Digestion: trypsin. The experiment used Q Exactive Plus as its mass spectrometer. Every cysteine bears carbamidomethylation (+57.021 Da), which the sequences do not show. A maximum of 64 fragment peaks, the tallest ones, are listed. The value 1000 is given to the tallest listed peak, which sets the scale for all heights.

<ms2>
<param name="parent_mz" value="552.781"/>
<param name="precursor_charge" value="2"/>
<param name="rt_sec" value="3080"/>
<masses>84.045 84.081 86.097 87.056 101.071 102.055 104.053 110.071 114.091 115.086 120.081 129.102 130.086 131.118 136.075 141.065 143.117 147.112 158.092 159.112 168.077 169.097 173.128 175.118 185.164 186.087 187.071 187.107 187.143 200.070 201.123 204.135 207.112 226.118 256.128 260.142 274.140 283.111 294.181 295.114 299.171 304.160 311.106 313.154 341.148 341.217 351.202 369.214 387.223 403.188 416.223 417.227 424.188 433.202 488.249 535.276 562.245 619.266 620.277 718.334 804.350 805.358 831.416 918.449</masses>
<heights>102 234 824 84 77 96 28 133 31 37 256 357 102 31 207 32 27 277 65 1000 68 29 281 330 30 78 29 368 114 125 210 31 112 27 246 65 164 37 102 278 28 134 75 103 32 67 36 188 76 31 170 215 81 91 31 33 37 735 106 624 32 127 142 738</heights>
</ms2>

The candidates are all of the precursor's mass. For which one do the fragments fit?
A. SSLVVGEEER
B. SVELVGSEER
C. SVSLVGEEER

The answer is SVSLVGEEER, option C. Matched b and y ions: 7 for A, 5 for B and 11 for C.

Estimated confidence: 99%
Fragment annotation:
84.045	Imm-E-H2O
86.097	Imm-L/I
102.055	Imm-E
158.092	y1-NH3
159.112	a2
169.097	b2-H2O
173.128	internal SL-CO
175.118	y1
187.071	internal GE
187.107	b2
201.123	internal SL
256.128	b3-H2O
274.140	b3
304.160	y2
369.214	b4-H2O
387.223	b4
433.202	y3
562.245	y4
619.266	y5
718.334	y6
831.416	y7
918.449	y8